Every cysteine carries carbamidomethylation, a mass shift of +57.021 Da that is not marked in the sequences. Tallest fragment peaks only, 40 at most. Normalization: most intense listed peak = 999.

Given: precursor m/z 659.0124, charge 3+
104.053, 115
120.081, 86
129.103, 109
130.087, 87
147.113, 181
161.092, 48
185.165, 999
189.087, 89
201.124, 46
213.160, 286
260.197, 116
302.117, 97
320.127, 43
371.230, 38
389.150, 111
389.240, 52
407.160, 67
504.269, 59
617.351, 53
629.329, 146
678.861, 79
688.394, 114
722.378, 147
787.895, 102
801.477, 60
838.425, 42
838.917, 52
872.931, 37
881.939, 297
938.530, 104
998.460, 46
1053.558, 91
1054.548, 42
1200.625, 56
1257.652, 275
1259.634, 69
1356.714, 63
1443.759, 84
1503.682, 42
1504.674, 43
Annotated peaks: y1 at 147.11; y2 at 260.20; y3 at 389.24; y4 at 504.27; y5 at 617.35; y6 at 688.39; y7 at 801.48; y8 at 938.53; y9 at 1053.56; y10 at 1200.63; y11 at 1257.65; y11++ at 629.33; y12 at 1356.71; y12++ at 678.86; y13 at 1443.76; y13++ at 722.38; y14++ at 787.90; y15++ at 838.43; y16++ at 881.94; b2 at 213.16; y1-H2O at 129.10; y1-NH3 at 130.09; y3-H2O at 371.23; y16-H2O++ at 872.93; a2 at 185.17; internal ST-CO at 161.09; internal ST at 189.09; internal IS at 201.12; internal STM-H2O at 302.12; internal STM at 320.13; internal STMS at 407.16; imm(M) at 104.05; imm(F) at 120.08
Ranked matches:
- VISTMSVGFDHLALDEIK (very strong, 99%)
Elemental formula: C88H143N21O28S; Explained intensity: 91%; Protein: Glyoxylate reductase/hydroxypyruvate reductase (GRHPR, A0A8V0X9T4); Residues: 71-88; Order not shown by the fragments: V1-I2

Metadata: Recorded for this sample: organism: Gallus gallus; fraction: high-pH fraction 7. enzyme=trypsin. How were the spectra acquired? On Q Exactive, using HCD.